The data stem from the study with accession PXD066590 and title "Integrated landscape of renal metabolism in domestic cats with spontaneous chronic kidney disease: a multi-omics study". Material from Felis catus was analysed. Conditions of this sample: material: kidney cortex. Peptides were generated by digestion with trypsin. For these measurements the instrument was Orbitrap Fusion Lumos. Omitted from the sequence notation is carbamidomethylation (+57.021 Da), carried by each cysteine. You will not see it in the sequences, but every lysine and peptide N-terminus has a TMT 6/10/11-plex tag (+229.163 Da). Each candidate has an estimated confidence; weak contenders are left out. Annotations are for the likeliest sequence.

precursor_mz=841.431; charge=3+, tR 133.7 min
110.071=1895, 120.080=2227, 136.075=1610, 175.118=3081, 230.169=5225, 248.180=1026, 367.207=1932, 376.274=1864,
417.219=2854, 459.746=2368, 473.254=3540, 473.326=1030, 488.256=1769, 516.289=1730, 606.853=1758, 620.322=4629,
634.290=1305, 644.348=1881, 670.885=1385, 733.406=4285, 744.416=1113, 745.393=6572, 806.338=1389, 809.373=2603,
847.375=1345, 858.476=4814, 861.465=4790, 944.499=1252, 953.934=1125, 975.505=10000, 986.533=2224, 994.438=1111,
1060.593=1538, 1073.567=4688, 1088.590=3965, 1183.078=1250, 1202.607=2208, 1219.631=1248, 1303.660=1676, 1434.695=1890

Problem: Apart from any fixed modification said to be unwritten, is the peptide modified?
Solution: None.

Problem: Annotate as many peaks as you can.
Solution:
y1 +R 175.118
y3 +NQ 417.219
y4 +V 516.289
y5 +Q 644.348
y6 +T 745.393
y7 +I 858.476
y8 +Q 986.533
y9 +S 1073.567
y10 +E 1202.607
y11 +T 1303.660
y12 +M 1434.695
b3 +AGD 473.254
b4 +F 620.322
b5 +L 733.406
b6 +Q 861.465
b8 +GG 975.505
b9 +I 1088.590
b10 +M 1219.631
a9 1060.593
imm(F) 120.080
whole tag 230.169

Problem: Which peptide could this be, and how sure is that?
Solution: AGDFLQGGIMTESQITQVNQR [0.99]

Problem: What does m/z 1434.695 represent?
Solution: The ion at m/z 1434.695 is y12, corresponding to the last 12 residues (MTESQITQVNQR), charge 1+.

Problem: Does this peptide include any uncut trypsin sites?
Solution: Missed sites: 0.